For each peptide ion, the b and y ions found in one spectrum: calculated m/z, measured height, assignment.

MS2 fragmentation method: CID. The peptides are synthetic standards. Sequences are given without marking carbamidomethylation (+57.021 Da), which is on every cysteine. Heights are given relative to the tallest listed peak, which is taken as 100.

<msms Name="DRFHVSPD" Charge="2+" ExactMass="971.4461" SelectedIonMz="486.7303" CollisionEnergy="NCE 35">
<ions>
  <pt mz="231.0975" intensity="100" ann="y2"/>
  <pt mz="742.3631" intensity="96" ann="b6"/>
  <pt mz="655.3311" intensity="50" ann="b5"/>
  <pt mz="318.1296" intensity="41" ann="y3"/>
  <pt mz="429.2169" intensity="17" ann="y7^2"/>
  <pt mz="556.2626" intensity="16" ann="b4"/>
  <pt mz="420.2116" intensity="14" ann="b7^2"/>
  <pt mz="371.6852" intensity="13" ann="b6^2"/>
  <pt mz="417.1980" intensity="4" ann="y4"/>
  <pt mz="272.1353" intensity="3" ann="b2"/>
  <pt mz="419.2037" intensity="3" ann="b3"/>
  <pt mz="554.2569" intensity="3" ann="y5"/>
  <pt mz="328.1692" intensity="2" ann="b5^2"/>
  <pt mz="701.3253" intensity="2" ann="y6"/>
</ions>
</msms>

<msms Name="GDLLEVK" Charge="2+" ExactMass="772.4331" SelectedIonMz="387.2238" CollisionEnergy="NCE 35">
<ions>
  <pt mz="488.3079" intensity="100" ann="y4"/>
  <pt mz="375.2238" intensity="91" ann="y3"/>
  <pt mz="601.3920" intensity="85" ann="y5"/>
  <pt mz="286.1397" intensity="45" ann="b3"/>
  <pt mz="173.0557" intensity="35" ann="b2"/>
  <pt mz="301.1996" intensity="35" ann="y5^2"/>
  <pt mz="246.1812" intensity="24" ann="y2"/>
  <pt mz="147.1128" intensity="18" ann="y1"/>
  <pt mz="627.3348" intensity="13" ann="b6"/>
  <pt mz="399.2238" intensity="12" ann="b4"/>
  <pt mz="528.2664" intensity="12" ann="b5"/>
  <pt mz="358.7131" intensity="11" ann="y6^2"/>
</ions>
</msms>

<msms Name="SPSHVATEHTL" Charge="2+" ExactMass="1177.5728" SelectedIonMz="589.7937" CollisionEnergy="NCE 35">
<ions>
  <pt mz="524.2463" intensity="100" ann="b10^2"/>
  <pt mz="473.7225" intensity="31" ann="b9^2"/>
  <pt mz="671.3359" intensity="25" ann="y6"/>
  <pt mz="497.7513" intensity="24" ann="y9^2"/>
  <pt mz="508.2514" intensity="21" ann="b5"/>
  <pt mz="454.2352" intensity="19" ann="y8^2"/>
  <pt mz="546.2776" intensity="14" ann="y10^2"/>
  <pt mz="946.4377" intensity="10" ann="b9"/>
  <pt mz="233.1496" intensity="9" ann="y2"/>
  <pt mz="579.2885" intensity="9" ann="b6"/>
  <pt mz="409.1830" intensity="8" ann="b4"/>
  <pt mz="770.4043" intensity="8" ann="y7"/>
  <pt mz="600.2988" intensity="7" ann="y5"/>
  <pt mz="907.4632" intensity="7" ann="y8"/>
  <pt mz="499.2511" intensity="6" ann="y4"/>
  <pt mz="680.3362" intensity="6" ann="b7"/>
  <pt mz="809.3788" intensity="6" ann="b8"/>
  <pt mz="370.2085" intensity="5" ann="y3"/>
  <pt mz="994.4952" intensity="3" ann="y9"/>
  <pt mz="1047.4854" intensity="3" ann="b10"/>
  <pt mz="272.1241" intensity="2" ann="b3"/>
  <pt mz="185.0921" intensity="1" ann="b2"/>
  <pt mz="340.6718" intensity="1" ann="b7^2"/>
</ions>
</msms>

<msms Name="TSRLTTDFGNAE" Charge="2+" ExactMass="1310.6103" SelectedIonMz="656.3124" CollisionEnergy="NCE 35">
<ions>
  <pt mz="582.7858" intensity="100" ann="b11^2"/>
  <pt mz="922.4629" intensity="29" ann="b8"/>
  <pt mz="775.3945" intensity="21" ann="b7"/>
  <pt mz="537.2303" intensity="18" ann="y5"/>
  <pt mz="1093.5272" intensity="18" ann="b10"/>
  <pt mz="559.3198" intensity="17" ann="b5"/>
  <pt mz="547.2673" intensity="12" ann="b10^2"/>
  <pt mz="390.1619" intensity="10" ann="y4"/>
  <pt mz="753.3050" intensity="9" ann="y7"/>
  <pt mz="219.0975" intensity="6" ann="y2"/>
  <pt mz="458.2722" intensity="6" ann="b4"/>
  <pt mz="854.3527" intensity="5" ann="y8"/>
  <pt mz="979.4843" intensity="5" ann="b9"/>
  <pt mz="1164.5643" intensity="5" ann="b11"/>
  <pt mz="345.1881" intensity="4" ann="b3"/>
  <pt mz="605.7886" intensity="4" ann="y11^2"/>
  <pt mz="967.4367" intensity="4" ann="y9"/>
  <pt mz="562.2725" intensity="3" ann="y10^2"/>
  <pt mz="490.2458" intensity="2" ann="b9^2"/>
  <pt mz="333.1405" intensity="1" ann="y3"/>
  <pt mz="1123.5378" intensity="1" ann="y10"/>
</ions>
</msms>

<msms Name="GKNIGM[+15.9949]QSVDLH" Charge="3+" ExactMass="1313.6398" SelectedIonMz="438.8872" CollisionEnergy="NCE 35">
<ions>
  <pt mz="416.7027" intensity="100" ann="b8^2"/>
  <pt mz="483.2562" intensity="87" ann="y4"/>
  <pt mz="451.7055" intensity="62" ann="y8^2"/>
  <pt mz="413.2507" intensity="60" ann="b4"/>
  <pt mz="423.1947" intensity="49" ann="y7^2"/>
  <pt mz="384.1878" intensity="47" ann="y3"/>
  <pt mz="570.2882" intensity="47" ann="y5"/>
  <pt mz="269.1608" intensity="42" ann="y2"/>
  <pt mz="373.1867" intensity="38" ann="b7^2"/>
  <pt mz="523.7504" intensity="26" ann="b10^2"/>
  <pt mz="565.2690" intensity="25" ann="y10^2"/>
  <pt mz="349.6770" intensity="21" ann="y6^2"/>
  <pt mz="698.3468" intensity="21" ann="y6"/>
  <pt mz="617.3076" intensity="19" ann="b6"/>
  <pt mz="186.1237" intensity="17" ann="b2"/>
  <pt mz="309.1574" intensity="13" ann="b6^2"/>
  <pt mz="466.2369" intensity="13" ann="b9^2"/>
  <pt mz="300.1666" intensity="9" ann="b3"/>
  <pt mz="470.2722" intensity="9" ann="b5"/>
  <pt mz="508.2475" intensity="9" ann="y9^2"/>
  <pt mz="285.6477" intensity="8" ann="y5^2"/>
  <pt mz="156.0768" intensity="6" ann="y1"/>
  <pt mz="242.1317" intensity="4" ann="y4^2"/>
  <pt mz="745.3661" intensity="4" ann="b7"/>
  <pt mz="629.3165" intensity="2" ann="y11^2"/>
  <pt mz="832.3982" intensity="2" ann="b8"/>
</ions>
</msms>

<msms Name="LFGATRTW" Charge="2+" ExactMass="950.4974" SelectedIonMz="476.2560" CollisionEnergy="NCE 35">
<ions>
  <pt mz="691.3522" intensity="100" ann="y6"/>
  <pt mz="261.1598" intensity="29" ann="b2"/>
  <pt mz="318.1812" intensity="24" ann="b3"/>
  <pt mz="205.0972" intensity="18" ann="y1"/>
  <pt mz="563.2936" intensity="15" ann="y4"/>
  <pt mz="419.7140" intensity="11" ann="y7^2"/>
  <pt mz="747.4148" intensity="11" ann="b7"/>
  <pt mz="462.2459" intensity="10" ann="y3"/>
  <pt mz="389.2183" intensity="6" ann="b4"/>
  <pt mz="374.2110" intensity="5" ann="b7^2"/>
  <pt mz="634.3307" intensity="5" ann="y5"/>
  <pt mz="646.3671" intensity="5" ann="b6"/>
  <pt mz="838.4206" intensity="5" ann="y7"/>
  <pt mz="306.1448" intensity="4" ann="y2"/>
</ions>
</msms>